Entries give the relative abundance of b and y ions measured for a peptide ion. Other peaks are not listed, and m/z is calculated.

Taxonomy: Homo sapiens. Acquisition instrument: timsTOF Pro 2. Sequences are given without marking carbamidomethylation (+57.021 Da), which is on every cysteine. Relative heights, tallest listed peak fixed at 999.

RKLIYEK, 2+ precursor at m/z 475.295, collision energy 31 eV
276.155 781 y2
285.203 435 b2
398.287 732 b3
439.219 485 y3
511.371 999 b4
665.387 109 y5
674.435 386 b5
803.477 99 b6

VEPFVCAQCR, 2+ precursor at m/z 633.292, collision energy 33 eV
335.150 714 y2
463.208 571 y3
534.245 204 y4
694.276 204 y5
793.344 999 y6
940.413 204 y7
1037.466 938 y8

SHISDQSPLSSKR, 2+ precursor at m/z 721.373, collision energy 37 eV
338.182 234 b3
425.214 723 b4
540.241 999 b5
687.415 425 y6
755.332 935 b7
774.447 574 y7
902.505 872 y8
1017.532 234 y9
1104.564 510 y10
1267.628 213 b12

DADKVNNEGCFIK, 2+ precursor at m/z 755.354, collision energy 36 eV
260.197 999 y2
407.265 175 y3
430.193 175 b4
529.262 719 b5
567.296 193 y4
624.317 421 y5
643.305 911 b6
753.360 456 y6
757.348 894 b7
867.403 175 y7
886.390 614 b8
981.446 175 y8
1080.514 421 y9
1250.511 964 b11
1363.595 193 b12

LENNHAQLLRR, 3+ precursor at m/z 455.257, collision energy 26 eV
279.198 345 y4²⁺
378.746 703 y6²⁺
444.304 148 y3
447.275 604 y7²⁺
504.297 679 y8²⁺
561.318 999 y9²⁺
625.839 654 y10²⁺
756.484 666 y6

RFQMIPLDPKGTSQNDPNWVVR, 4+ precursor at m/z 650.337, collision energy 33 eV
274.187 395 y2
304.177 274 b2
373.256 263 y3
432.235 746 b3
501.266 307 b8²⁺
559.335 999 y4
563.276 615 b4
564.283 373 y9²⁺
658.323 274 y11²⁺
673.378 604 y5
676.360 659 b5
736.390 143 b13²⁺
770.431 549 y6
799.408 966 y14²⁺
856.921 417 y15²⁺
857.441 165 b15²⁺
885.458 143 y7
886.497 571 b7
914.954 296 b16²⁺
963.481 121 b17²⁺
1001.524 999 b8
1018.532 154 y18²⁺
1020.502 252 b18²⁺
1214.591 263 y10
1372.660 461 y12

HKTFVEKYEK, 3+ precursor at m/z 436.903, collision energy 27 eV
266.161 505 b2
367.209 999 b3
439.219 265 y3
517.277 445 b8²⁺
567.314 578 y4
613.346 253 b5
696.356 481 y5
795.425 602 y6

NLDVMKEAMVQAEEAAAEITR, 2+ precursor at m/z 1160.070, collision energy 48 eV
389.251 760 y3
589.330 999 y5
701.365 478 b6
731.405 977 y7
1418.694 239 y13

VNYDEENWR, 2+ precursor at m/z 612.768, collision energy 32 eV
361.198 372 y2
377.182 431 b3
475.241 401 y3
604.284 568 y4
733.326 323 y5
848.353 215 y6
1011.417 999 y7
1125.460 137 y8

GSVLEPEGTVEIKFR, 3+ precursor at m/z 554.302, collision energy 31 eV
244.129 298 b3
322.187 255 y2
357.213 510 b4
450.282 999 y3
475.277 117 y8²⁺
539.798 839 y9²⁺
563.366 478 y4
588.325 553 y10²⁺
692.409 244 y5
791.477 606 y6
892.525 266 y7
949.547 701 y8
1078.589 414 y9
1175.642 234 y10

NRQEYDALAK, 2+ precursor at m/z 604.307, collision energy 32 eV
331.234 978 y3
402.271 645 y4
691.316 208 b5
806.343 999 b6
877.380 708 b7
990.464 708 b8
1061.501 479 b9

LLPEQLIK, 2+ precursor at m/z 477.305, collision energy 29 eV
373.281 288 y3
501.340 490 y4
581.329 603 b5
630.382 570 y5
727.435 999 y6
840.519 134 y7

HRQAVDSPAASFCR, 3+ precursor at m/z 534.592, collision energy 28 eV
294.167 809 b2
354.183 632 b6²⁺
404.692 417 y7²⁺
481.744 999 b9²⁺
482.218 329 y3
493.263 696 b4
569.250 645 y4
592.331 658 b5
640.287 822 y5
707.358 721 b6
794.390 139 b7
808.377 126 y7
895.409 455 y8